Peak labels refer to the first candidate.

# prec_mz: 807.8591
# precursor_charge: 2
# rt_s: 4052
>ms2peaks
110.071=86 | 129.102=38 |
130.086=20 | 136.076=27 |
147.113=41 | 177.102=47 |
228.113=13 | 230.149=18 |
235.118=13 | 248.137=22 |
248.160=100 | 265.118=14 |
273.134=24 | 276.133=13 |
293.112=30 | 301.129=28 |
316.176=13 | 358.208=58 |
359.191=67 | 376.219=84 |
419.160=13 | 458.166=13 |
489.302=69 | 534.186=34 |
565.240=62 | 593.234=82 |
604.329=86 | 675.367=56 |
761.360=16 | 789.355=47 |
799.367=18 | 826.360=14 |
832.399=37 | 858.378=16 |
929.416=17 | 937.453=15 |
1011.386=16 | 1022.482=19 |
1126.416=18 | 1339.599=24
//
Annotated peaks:
y1	147.113
y2	248.160
y3	376.219
y4	489.302
y5	604.329
y6	675.367
y7	826.360
y9	1022.482
b2	293.112
b4	593.234
b6	789.355
b8	1011.386
b9	1126.416
y1-18	129.102
y1-17	130.086
y2-18	230.149
y3-18	358.208
y3-17	359.191
a2	265.118
a4	565.240
a6	761.360
HP internal	235.118
YH-28 internal	273.134
YH internal	301.129
PVC(triox)A internal	419.160
PVC(triox)AD internal	534.186
Imm-H	110.071
Imm-Y	136.076
Candidate: YEYHPVC(triox)ADLQTK
Reliability: highly likely
Modified residues: trioxidation on C7 | Formula: C70H103N17O25S | Calculated mass: 1613.7032 Da | Precursor error: +0.3 ppm | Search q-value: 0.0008 | Protein match: MICOS complex subunit Mic19 (Chchd3, Q9CRB9) | Residues: 177-189 | Organism: Mus musculus | Order not shown by the fragments: Y1-E2, Y3-H4, P5-V6

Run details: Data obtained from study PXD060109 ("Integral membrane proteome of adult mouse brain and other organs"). Material from Mus musculus was analysed. Sample conditions: genotype: wild type; material: bladder; extract: integral membrane fraction (carbonate-extracted); time: adult. The protease here was trypsin.